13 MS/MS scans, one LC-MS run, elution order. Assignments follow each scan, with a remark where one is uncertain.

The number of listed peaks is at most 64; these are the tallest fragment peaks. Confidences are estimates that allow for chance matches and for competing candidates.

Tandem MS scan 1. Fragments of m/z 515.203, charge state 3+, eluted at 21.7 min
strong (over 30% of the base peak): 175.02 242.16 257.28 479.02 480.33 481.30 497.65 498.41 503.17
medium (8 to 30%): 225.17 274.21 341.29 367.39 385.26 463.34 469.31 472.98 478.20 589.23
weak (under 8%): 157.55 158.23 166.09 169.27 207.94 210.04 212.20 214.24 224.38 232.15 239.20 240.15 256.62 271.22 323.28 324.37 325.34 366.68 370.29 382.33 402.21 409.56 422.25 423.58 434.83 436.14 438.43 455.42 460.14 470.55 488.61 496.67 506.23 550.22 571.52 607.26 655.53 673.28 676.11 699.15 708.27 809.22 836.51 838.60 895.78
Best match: NTC[+57.0215]NVSC[+57.0215]TGQN[+0.9840]C[+57.0215]K, 0.60; or NTC[+57.0215]NVSC[+57.0215]TGQ[+0.9840]NC[+57.0215]K, 0.05
The fragments leave the site open.
Fragment assignments (top candidate):
y3: 422.25
y4: 550.22
y5: 607.26
y6: 708.27
y7^2: 434.83
y8^2: 478.20
b5: 589.23
b9^2: 497.65
b4-NH3: 472.98
b8^2 or y8-H2O^2: 469.31

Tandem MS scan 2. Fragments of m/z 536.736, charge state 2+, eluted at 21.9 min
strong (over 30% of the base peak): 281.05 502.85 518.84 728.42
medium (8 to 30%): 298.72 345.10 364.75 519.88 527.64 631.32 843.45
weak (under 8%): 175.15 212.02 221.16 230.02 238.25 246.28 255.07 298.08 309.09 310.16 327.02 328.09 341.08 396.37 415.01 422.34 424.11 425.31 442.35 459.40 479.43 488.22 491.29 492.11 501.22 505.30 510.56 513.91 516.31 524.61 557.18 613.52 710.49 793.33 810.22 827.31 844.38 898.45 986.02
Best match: NN[+0.9840]DPN[+0.9840]GNVAR, 0.55; or N[+0.9840]NDPN[+0.9840]GNVAR, 0.45
The fragments leave the site open.
Fragment assignments (top candidate):
y1: 175.15
y2: 246.28
y5: 516.31
y6: 631.32
y7: 728.42
y7^2: 364.75
y8: 843.45
y8^2: 422.34
b2: 230.02
b3: 345.10
b5: 557.18
b8: 827.31
b2-H2O: 212.02
b3-H2O: 327.02
b8-NH3: 810.22
precursor-H2O^2: 527.64
y8 isotope: 844.38

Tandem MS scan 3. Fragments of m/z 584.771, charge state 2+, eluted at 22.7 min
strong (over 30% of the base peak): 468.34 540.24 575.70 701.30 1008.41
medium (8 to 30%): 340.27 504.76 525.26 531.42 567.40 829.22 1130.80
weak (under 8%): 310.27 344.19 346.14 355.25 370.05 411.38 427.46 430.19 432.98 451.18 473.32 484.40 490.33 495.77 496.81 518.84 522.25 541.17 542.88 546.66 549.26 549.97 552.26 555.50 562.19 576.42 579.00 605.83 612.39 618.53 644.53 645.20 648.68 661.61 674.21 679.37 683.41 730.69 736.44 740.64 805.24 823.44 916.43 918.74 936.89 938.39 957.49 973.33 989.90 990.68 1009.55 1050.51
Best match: GPGQQGPGGSGGAAA, 0.99
Formula: C46H73N17O19; Residues the ladder does not order: G1-G3, P7-G8, G11-A13
Fragment assignments:
y5: 346.14
y7: 490.33
y10: 701.30
y11: 829.22
y12: 957.49
b4: 340.27
b5: 468.34
b6: 525.26
b8: 679.37
b9: 736.44
b10: 823.44
b13: 1008.41
y10-H2O: 683.41
b5-NH3: 451.18
precursor-H2O^2: 575.70
b13 isotope: 1009.55

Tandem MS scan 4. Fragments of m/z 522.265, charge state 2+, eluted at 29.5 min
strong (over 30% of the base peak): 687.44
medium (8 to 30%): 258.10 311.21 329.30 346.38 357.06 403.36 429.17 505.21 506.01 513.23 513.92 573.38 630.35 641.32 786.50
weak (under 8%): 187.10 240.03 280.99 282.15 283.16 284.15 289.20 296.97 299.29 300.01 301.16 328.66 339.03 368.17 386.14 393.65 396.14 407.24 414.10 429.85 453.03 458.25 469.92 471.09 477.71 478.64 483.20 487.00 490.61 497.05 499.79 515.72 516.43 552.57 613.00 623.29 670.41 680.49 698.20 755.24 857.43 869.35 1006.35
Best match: ADAVGGGLGGNR, 0.99
Formula: C41H70N16O16; Residues the ladder does not order: A1-D2, N11-R12
Fragment assignments:
y3: 346.38
y4: 403.36
y5: 516.43
y6: 573.38
y7: 630.35
y8: 687.44
y9: 786.50
y9^2: 393.65
y10^2: 429.17
b3: 258.10
b4: 357.06
b5: 414.10
b6: 471.09
b8: 641.32
b9: 698.20
b10: 755.24
b4-H2O: 339.03
b5-H2O: 396.14
b8-H2O: 623.29
a4 or y3-NH3: 329.30
precursor-H2O^2: 513.23

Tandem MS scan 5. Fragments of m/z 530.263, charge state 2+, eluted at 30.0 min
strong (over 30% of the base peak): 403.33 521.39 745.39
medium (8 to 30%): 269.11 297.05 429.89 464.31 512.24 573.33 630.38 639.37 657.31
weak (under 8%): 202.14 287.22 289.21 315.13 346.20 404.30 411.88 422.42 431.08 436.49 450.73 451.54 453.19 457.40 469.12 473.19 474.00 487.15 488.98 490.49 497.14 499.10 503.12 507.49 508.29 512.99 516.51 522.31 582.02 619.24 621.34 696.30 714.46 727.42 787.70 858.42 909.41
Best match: none found

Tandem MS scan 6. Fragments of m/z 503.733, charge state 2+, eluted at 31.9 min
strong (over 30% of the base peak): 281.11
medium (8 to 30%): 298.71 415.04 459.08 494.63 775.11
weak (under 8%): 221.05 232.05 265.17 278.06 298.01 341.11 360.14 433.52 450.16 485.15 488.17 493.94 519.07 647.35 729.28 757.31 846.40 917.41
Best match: GYGPGSGAGAAAA, 0.99
Formula: C42H63N13O16; Residues the ladder does not order: G1-Y2, P4-S6, G7-A8, G9-A10
Fragment assignments:
y3: 232.05
y5: 360.14
y7: 488.17
y10: 729.28
b2: 221.05
b3: 278.06
b6: 519.07
b8: 647.35
b10: 775.11
b11: 846.40
b12: 917.41
b5-NH3: 415.04
b10-H2O: 757.31
precursor-H2O^2: 494.63

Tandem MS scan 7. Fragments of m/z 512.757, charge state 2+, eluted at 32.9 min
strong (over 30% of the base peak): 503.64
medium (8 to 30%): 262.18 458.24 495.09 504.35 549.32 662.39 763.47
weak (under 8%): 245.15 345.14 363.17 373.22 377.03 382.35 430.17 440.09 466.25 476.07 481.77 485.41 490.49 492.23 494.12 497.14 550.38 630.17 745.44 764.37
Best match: FNTIGETSR, 0.99
Formula: C43H69N13O16; Residues the ladder does not order: F1-N2, T3-I4, E6-R9
Fragment assignments:
y4: 492.23
y5: 549.32
y7: 763.47
y7-H2O^2: 373.22
b4-H2O: 458.24
b2 or y2: 262.18
y6 or b6: 662.39
precursor-H2O^2: 503.64
y5 isotope: 550.38
y7 isotope: 764.37

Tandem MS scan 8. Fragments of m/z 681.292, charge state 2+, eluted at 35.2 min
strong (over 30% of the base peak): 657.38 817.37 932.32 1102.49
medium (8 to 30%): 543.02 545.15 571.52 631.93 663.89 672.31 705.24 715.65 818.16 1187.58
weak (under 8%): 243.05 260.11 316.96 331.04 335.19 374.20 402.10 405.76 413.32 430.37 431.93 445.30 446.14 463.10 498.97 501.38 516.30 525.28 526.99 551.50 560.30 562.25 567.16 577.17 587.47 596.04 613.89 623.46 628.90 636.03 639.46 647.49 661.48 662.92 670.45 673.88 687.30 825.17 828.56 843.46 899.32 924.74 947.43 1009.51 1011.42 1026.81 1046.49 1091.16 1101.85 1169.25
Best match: VC[+57.0215]GIDC[+57.0215]PPQC[+57.0215]R, 0.99
Formula: C53H88N18O18S3; Residues the ladder does not order: G3-I4
Fragment assignments:
y2: 335.19
y3: 463.10
y4: 560.30
y5: 657.38
y6: 817.37
y7: 932.32
y9: 1102.49
y10^2: 631.93
b2: 260.11
b4: 430.37
b5: 545.15
b6: 705.24
b8: 899.32
b10: 1187.58
y3-H2O: 445.30
y3-NH3: 446.14
y9-H2O^2: 543.02
b6-H2O: 687.30
b9-H2O: 1009.51
precursor-H2O^2: 672.31

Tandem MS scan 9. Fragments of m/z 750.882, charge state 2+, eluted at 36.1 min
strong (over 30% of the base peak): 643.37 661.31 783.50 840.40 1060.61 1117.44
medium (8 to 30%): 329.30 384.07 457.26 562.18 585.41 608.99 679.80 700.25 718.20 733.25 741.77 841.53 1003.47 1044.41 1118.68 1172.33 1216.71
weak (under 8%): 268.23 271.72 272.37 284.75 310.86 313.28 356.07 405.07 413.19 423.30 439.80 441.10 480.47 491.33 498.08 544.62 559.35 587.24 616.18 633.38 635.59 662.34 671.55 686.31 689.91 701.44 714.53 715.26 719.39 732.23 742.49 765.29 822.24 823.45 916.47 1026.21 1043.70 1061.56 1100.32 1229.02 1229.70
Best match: AAAAVGGYGPTQQGPR, 0.99
Formula: C64H101N21O21; Residues the ladder does not order: P15-R16
Fragment assignments:
y3: 329.30
y4: 457.26
y5: 585.41
y6: 686.31
y7: 783.50
y8: 840.40
y9: 1003.47
y10: 1060.61
y11: 1117.44
y11^2: 559.35
y12: 1216.71
y12^2: 608.99
y14^2: 679.80
b5: 384.07
b6: 441.10
b7: 498.08
b8: 661.31
b9: 718.20
b11: 916.47
b12: 1044.41
b13: 1172.33
b14: 1229.70
y7-H2O: 765.29
y8-NH3: 823.45
b6-H2O: 423.30
b8-H2O: 643.37
b9-H2O: 700.25
a5: 356.07
a6: 413.19
precursor-H2O^2: 741.77
b8 isotope: 662.34
b9-H2O isotope: 701.44
b9 isotope: 719.39
y8 isotope: 841.53
y10 isotope: 1061.56

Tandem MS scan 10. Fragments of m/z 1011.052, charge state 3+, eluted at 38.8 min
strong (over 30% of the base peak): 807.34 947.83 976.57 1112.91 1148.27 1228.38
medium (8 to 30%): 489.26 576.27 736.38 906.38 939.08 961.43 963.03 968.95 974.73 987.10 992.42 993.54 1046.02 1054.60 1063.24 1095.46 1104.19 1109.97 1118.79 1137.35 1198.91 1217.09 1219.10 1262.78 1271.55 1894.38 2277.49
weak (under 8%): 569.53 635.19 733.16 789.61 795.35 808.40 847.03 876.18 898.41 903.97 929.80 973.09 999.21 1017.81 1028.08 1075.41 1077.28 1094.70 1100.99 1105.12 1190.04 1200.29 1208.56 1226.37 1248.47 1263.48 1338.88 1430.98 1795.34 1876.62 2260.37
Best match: QC[+57.0215]SC[+57.0215]VC[+57.0215]SGGNN[+0.9840]GGGGNNNVC[+57.0215]AVAC[+57.0215]SPGC[+57.0215]R, 0.55; or QC[+57.0215]SC[+57.0215]VC[+57.0215]SGGNNGGGGNN[+0.9840]NVC[+57.0215]AVAC[+57.0215]SPGC[+57.0215]R, 0.15; or QC[+57.0215]SC[+57.0215]VC[+57.0215]SGGNNGGGGN[+0.9840]NNVC[+57.0215]AVAC[+57.0215]SPGC[+57.0215]R, 0.15; or QC[+57.0215]SC[+57.0215]VC[+57.0215]SGGNNGGGGNNN[+0.9840]VC[+57.0215]AVAC[+57.0215]SPGC[+57.0215]R, 0.10
The fragments leave the site open.
Fragment assignments (top candidate):
y4: 489.26
y5: 576.27
y6: 736.38
y7: 807.34
y8: 906.38
y10: 1137.35
y10^2: 569.53
y13^2: 733.16
y16^2: 847.03
y18^2: 903.97
y19^2: 961.43
y22^2: 1075.41
y23^2: 1118.79
y24^2: 1198.91
y25^2: 1248.47
b5: 635.19
b6: 795.35
b18^2: 898.41
b19^2: 947.83
b20^2: 1028.08
b21^2: 1063.24
b22^2: 1112.91
b23^2: 1148.27
b24^2: 1228.38
y23-H2O^2: 1109.97
y24-H2O^2: 1190.04
b19-H2O: 1876.62
b21-H2O^2: 1054.60
b22-H2O^2: 1104.19
b19-H2O^2 or b8: 939.08
y7 isotope: 808.40

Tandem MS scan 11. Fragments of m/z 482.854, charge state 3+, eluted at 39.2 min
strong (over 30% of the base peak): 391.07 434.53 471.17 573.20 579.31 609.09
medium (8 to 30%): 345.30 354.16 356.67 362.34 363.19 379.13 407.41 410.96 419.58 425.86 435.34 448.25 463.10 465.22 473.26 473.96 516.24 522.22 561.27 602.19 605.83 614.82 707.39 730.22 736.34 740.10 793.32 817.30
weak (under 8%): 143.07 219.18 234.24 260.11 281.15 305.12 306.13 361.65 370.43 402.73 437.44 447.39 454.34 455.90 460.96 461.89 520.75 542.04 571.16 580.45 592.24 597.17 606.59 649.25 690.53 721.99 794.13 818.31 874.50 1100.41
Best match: SMQDM[+15.9949]MQGDTMR, 0.65; or SM[+15.9949]QDMMQGDTMR, 0.35
The fragments leave the site open.
Fragment assignments (top candidate):
y3: 407.41
y4: 522.22
y5: 579.31
y6: 707.39
y6^2: 354.16
y7^2: 419.58
y9: 1100.41
y10^2: 614.82
b2: 219.18
b5: 609.09
b6: 740.10
b7^2: 434.53
b8^2: 463.10
b9^2: 520.75
b10^2: 571.16
y5-H2O: 561.27
y6-H2O^2: 345.30
y10-H2O^2: 605.83
b6-H2O^2: 361.65
b7-H2O^2: 425.86
y5 isotope: 580.45

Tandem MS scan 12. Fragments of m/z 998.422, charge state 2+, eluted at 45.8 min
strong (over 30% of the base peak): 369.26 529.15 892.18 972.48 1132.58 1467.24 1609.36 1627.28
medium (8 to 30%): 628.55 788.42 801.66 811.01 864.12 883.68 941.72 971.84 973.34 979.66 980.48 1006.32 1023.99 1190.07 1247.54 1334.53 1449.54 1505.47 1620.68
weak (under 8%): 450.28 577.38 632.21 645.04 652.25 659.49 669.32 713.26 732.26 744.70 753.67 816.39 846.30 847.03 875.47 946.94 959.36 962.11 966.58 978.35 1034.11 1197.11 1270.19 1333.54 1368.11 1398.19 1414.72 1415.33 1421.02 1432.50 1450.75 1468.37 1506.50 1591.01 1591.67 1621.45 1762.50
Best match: LVYN[+0.9840]GNSDC[+57.0215]PSC[+57.0215]VC[+57.0215]PPR, 0.80; or LVYNGN[+0.9840]SDC[+57.0215]PSC[+57.0215]VC[+57.0215]PPR, 0.15
The fragments leave the site open.
Fragment assignments (top candidate):
y3: 369.26
y4: 529.15
y5: 628.55
y6: 788.42
y7: 875.47
y8: 972.48
y9: 1132.58
y10: 1247.54
y11: 1334.53
y13: 1505.47
y14: 1620.68
y14^2: 811.01
y15^2: 892.18
y16^2: 941.72
b8: 864.12
b7-NH3: 732.26
b8-H2O: 846.30
b9-H2O: 1006.32
b13-H2O: 1449.54
y8 isotope: 973.34
y13 isotope: 1506.50

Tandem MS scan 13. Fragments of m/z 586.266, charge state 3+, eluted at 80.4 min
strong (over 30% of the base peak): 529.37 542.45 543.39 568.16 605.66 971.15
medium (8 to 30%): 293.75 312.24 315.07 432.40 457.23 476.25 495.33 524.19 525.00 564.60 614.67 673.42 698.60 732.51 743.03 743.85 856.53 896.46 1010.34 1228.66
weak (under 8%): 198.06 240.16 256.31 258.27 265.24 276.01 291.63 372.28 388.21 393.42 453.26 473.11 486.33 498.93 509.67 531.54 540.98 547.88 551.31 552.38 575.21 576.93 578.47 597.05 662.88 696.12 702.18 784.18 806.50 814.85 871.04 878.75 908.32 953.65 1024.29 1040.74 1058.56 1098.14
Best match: C[+57.0215]N[+0.9840]PPC[+57.0215]ILDISGPC[+57.0215]PR, 0.95
Formula: C72H117N21O24S3; Residues the ladder does not order: C1-N2, P3-C5, C13-R15
Fragment assignments:
y3: 432.40
y4: 529.37
y4^2: 265.24
y5^2: 293.75
y6: 673.42
y10^2: 564.60
b2: 276.01
b7: 856.53
b8^2: 486.33
b9^2: 542.45
b11: 1228.66
b11^2: 614.67
y13-H2O^2: 732.51
b4-NH3: 453.26

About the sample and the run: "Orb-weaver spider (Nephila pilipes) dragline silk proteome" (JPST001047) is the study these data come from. The sample derives from Nephila pilipes. Sample details: material: dragline silk. Proteins were subjected to digestion with trypsin. The instrument was LTQ Orbitrap. Fragment tolerance: 0.5 m/z.